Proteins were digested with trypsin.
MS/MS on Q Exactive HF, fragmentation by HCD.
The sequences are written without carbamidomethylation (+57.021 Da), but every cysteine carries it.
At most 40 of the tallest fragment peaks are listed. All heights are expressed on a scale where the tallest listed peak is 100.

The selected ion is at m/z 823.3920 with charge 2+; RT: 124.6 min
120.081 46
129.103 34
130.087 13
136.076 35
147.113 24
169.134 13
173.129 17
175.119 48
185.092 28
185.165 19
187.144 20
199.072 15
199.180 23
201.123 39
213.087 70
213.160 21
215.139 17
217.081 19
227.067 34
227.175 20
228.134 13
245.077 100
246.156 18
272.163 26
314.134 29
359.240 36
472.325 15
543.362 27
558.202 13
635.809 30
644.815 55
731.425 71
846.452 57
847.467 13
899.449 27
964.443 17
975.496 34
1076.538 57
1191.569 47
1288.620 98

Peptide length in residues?
Peptide length = 15 residues.

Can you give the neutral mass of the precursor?
A neutral mass of 1644.769 Da follows from (m/z − 1.00728) × 2.

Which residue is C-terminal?
The residue is arginine (R).

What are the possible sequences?
- EDLPDTEDGMAILAR (confidence 0.99)

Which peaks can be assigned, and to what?
y1 +R 175.12
y2 +A 246.16
y3 +L 359.24
y4 +I 472.33
y5 +A 543.36
y7 +GM 731.43
y8 +D 846.45
y9 +E 975.50
y10 +T 1076.54
y11 +D 1191.57
y12 +P 1288.62
y12++ 644.82
b2 +ED 245.08
y12-H2O++ 635.81
b2-H2O 227.07
a2 217.08
int(PD-CO) 185.09
int(IL-CO) 199.18
int(PD) 213.09
int(IL) 227.18
int(PDT) 314.13
int(PDTED) 558.20

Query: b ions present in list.
b2.

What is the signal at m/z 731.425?
The peak at m/z 731.425 is assigned to y7, which represents the last 7 residues (GMAILAR), charge 1+.